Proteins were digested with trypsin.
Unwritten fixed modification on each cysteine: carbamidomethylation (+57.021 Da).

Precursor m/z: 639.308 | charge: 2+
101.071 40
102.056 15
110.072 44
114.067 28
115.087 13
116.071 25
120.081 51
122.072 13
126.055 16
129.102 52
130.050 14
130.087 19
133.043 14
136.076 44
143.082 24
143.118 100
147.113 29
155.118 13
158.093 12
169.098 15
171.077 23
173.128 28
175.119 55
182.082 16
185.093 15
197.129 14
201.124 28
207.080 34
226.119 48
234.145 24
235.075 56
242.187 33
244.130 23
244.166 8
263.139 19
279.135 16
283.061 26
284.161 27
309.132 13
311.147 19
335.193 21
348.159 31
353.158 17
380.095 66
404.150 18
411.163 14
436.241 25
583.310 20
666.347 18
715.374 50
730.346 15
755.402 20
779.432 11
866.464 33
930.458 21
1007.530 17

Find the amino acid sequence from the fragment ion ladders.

The precursor appears at m/z 639.308 with charge 2+; its neutral mass is 1276.601 Da.

From a start of water plus a proton (19.018), the y ions read from the C-terminal end:
y1 147.113: +128.095 = K
y2 234.145: +87.032 = S
y3 335.193: +101.048 = T
y4 436.241: +101.048 = T
y5 583.310: +147.069 = F
y6 730.346: +147.036 = M(+15.99)
y8 930.458: +200.112 = a gap consistent with L/I + S, or T + V
Remaining mass between the last y ion and MH+: 347.15 = residues not identified by this step

b fragments, read from the N-terminus, starting with one proton (1.007):
b2 235.075: +234.068 = a gap consistent with M(+15.99) + S
b3 348.159: +113.084 = L/I

Putting the steps together: (234.068 Da)L(200.112 Da)M[+15.9949]FTTSK. This is not a full sequence. Read L as L or I.

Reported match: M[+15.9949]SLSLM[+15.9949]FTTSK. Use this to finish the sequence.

- M[+15.9949]S: calculated 234.067, observed 234.068
- SL: calculated 200.116, observed 200.112
The peptide's calculated mass is 1276.604 Da.

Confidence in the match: 99%
Matched peaks: 120.08 Imm-F; 129.10 y(1)-18; 130.09 y(1)-17; 147.11 y(1); 171.08 b(2)-64; 207.08 a(2); 234.15 y(2); 235.08 b(2); 284.16 b(3)-64; 335.19 y(3); 348.16 b(3); 436.24 y(4); 583.31 y(5); 666.35 y(6)-64; 730.35 y(6); 779.43 y(7)-64; 866.46 y(8)-64; 930.46 y(8)